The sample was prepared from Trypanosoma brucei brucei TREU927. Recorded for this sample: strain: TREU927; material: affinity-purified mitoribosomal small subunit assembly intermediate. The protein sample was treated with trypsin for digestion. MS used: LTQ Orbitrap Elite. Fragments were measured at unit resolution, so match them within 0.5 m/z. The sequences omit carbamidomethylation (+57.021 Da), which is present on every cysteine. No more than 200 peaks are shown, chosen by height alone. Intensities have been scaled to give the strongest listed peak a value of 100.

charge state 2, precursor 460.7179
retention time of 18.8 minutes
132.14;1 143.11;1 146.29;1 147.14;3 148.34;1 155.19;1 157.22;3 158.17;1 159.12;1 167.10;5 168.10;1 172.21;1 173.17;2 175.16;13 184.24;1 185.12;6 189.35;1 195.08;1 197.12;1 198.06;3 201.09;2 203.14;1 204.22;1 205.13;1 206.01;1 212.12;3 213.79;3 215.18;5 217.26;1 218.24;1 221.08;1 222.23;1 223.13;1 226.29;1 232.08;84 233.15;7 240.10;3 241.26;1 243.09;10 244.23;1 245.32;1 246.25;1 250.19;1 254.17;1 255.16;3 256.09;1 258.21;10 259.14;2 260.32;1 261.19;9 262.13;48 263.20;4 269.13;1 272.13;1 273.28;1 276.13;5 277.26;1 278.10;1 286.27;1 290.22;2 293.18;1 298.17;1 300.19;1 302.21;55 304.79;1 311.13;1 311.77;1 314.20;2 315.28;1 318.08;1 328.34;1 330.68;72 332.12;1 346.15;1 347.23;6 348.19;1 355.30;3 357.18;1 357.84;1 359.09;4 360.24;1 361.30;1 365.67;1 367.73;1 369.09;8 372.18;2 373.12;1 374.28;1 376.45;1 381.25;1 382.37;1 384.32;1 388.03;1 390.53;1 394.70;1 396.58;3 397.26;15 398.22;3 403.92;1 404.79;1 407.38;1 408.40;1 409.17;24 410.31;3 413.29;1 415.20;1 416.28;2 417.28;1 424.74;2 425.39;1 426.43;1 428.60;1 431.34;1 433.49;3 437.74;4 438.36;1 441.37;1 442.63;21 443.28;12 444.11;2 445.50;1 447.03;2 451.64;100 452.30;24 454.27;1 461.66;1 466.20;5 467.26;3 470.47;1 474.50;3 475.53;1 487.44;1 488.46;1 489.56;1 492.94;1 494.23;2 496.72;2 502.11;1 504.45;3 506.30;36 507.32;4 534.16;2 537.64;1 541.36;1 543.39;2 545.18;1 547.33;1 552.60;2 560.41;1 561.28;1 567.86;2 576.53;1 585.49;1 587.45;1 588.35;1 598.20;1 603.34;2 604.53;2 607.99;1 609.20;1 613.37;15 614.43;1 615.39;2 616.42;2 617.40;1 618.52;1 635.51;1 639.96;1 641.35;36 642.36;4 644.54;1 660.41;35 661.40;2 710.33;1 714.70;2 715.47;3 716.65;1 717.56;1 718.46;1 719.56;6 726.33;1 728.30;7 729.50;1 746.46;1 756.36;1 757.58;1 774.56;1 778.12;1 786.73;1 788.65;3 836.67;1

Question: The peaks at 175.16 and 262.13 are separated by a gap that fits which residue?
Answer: The residue mass of serine (S) is 87.03, which matches the gap of 86.97.

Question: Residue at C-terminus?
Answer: Arginine [R].

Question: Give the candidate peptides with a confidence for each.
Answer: EMGPPFSR
Certainty: 0.99

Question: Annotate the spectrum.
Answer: 175.16 [y1] | 262.13 [y2] | 409.17 [y3] | 506.30 [y4] | 302.21 [y5(2+)] | 660.41 [y6] | 330.68 [y6(2+)] | 261.19 [b2] | 157.22 [y1-18] | 243.09 [b2-18] | 397.26 [b4-18] | 641.35 [b6-18] | 728.30 [b7-18] | 451.64 [prec-18(2+)] | 398.22 [b4-18 isotope] | 410.31 [y3 isotope] | 507.32 [y4 isotope] | 661.40 [y6 isotope] | 729.50 [b7-18 isotope]

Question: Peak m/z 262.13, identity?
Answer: For m/z 262.13, the assignment is y2: the last 2 residues (SR), charge 1+.

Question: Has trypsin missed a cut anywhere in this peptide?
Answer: None were missed.